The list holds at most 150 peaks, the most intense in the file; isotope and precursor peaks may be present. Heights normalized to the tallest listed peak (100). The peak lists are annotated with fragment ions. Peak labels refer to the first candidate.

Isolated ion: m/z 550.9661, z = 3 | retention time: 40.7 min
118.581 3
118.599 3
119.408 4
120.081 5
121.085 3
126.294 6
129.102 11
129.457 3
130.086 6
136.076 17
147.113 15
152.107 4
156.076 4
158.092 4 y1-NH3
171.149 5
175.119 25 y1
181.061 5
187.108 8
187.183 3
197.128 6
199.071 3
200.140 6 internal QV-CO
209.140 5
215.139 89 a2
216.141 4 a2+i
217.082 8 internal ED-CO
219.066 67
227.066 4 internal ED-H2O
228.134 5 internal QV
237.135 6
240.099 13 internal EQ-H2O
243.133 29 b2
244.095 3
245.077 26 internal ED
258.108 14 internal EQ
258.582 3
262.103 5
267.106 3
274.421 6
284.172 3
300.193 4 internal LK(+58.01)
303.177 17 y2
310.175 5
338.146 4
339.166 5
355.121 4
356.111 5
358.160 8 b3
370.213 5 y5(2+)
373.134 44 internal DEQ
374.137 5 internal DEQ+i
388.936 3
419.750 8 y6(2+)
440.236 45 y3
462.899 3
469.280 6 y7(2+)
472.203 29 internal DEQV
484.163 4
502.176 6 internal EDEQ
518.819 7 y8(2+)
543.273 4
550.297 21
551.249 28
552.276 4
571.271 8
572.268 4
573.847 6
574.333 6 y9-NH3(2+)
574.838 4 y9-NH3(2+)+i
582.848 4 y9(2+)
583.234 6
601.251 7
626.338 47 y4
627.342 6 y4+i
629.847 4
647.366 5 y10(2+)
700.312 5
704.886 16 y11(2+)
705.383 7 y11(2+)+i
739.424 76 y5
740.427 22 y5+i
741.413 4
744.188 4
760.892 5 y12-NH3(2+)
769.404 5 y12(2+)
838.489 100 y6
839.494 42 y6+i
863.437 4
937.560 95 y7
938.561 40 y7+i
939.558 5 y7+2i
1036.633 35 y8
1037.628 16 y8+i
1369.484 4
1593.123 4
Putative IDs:
1) LEDEQVVVLK(+58.01)HQR - moderate, 75%
Neutral mass: 1649.876 Da

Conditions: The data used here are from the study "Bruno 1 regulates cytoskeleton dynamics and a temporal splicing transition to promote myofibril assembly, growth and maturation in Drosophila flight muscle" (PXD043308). Organism of origin: Drosophila melanogaster. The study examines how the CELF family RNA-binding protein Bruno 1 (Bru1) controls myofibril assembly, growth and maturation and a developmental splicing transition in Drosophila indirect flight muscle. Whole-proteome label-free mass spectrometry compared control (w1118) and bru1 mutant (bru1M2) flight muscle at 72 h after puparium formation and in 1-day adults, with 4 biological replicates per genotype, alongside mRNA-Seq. Conditions of this sample: material: flight muscle. Protein cleavage by trypsin. Instrument = Q Exactive HF; fragmentation = HCD.